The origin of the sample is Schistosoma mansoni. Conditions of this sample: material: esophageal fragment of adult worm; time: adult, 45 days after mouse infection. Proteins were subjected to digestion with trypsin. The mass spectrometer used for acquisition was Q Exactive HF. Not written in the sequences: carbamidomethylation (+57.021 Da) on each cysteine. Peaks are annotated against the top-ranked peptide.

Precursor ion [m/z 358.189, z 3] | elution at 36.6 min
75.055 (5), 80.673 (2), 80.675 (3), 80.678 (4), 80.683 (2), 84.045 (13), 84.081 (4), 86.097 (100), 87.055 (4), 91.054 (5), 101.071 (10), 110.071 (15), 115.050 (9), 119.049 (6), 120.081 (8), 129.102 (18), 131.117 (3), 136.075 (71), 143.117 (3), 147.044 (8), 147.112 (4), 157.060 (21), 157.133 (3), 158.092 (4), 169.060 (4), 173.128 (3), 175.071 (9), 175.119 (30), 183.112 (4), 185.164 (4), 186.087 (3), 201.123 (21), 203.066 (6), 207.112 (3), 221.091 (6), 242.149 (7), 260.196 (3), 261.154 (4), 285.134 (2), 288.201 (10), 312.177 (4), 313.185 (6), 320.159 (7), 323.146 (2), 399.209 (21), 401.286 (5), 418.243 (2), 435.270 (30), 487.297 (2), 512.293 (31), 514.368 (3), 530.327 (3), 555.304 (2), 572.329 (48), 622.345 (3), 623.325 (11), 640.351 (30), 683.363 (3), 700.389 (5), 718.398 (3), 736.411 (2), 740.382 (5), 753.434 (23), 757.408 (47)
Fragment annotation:
175.119 y1 +R
288.201 y2 +L
435.270 y3 +F
572.329 y4 +H
700.389 y5 +Q
757.408 y6 +G
203.066 b2 +SD
158.092 y1-NH3
418.243 y3-NH3
555.304 y4-NH3
683.363 y5-NH3
740.382 y6-NH3
175.071 a2
186.087 int(GQ)
285.134 int(HF)
323.146 int(GQH)
84.045 Imm-Q-NH3
86.097 Imm-L/I
101.071 Imm-Q
110.071 Imm-H
120.081 Imm-F
Top hit: SDIGQHFLR (99%)
Mods: none
Elemental formula: C47H73N15O14
Calculated mass: 1071.5461 Da
Share of listed intensity explained: 48%
Bond coverage: 7 of 8
Measured neutral mass: 1071.545 Da
Residues whose order the peaks leave open: S1-D2
Further peaks fit a co-eluting peptide: YGVLQLSHR, charge 3, m/z 358.20; its peaks: b2 221.091, y2 312.177, b3 320.159, y3 399.209, y4 512.293, y5 640.351, y6 753.434